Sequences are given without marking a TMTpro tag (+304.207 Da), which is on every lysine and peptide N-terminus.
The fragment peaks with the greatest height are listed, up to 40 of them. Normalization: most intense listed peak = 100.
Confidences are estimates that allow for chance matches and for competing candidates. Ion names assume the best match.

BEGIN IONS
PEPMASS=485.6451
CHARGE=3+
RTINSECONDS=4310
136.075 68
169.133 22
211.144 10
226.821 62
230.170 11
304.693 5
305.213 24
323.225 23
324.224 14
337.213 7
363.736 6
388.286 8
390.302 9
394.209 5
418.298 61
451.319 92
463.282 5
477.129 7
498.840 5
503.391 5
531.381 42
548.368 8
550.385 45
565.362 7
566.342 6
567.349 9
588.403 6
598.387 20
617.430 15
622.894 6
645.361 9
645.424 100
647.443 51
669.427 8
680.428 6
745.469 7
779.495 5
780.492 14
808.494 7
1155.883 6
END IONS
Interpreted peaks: 451.319 = y1 +K, 550.385 = y2 +V, 647.443 = y3 +P, 324.224 = y3 2+, 418.298 = b1 +L, 531.381 = b2 +L, 645.424 = b3 +N, 808.494 = b4 +Y, 390.302 = a1, 503.391 = a2, 617.430 = a3, 780.492 = a4, 136.075 = immonium Y, 305.213 = whole tag
Leading candidate: LLNYPVK
Conf.: very strong
Modified residues: only the fixed ones; Theoretical neutral mass: 1453.9154 Da; Backbone bonds with an ion: 6 of 6; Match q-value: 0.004; Organism: Bdellovibrio bacteriovorus; Observed mass: 1453.913 Da

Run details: The biological material was derived from Bdellovibrio bacteriovorus HD100. The sample: strain: HD100 and K-12 MG1655; material: cell pellet; genotype: wild type; medium: Ca/HEPES buffer. The protease here was trypsin. Data acquired on Orbitrap Fusion Lumos.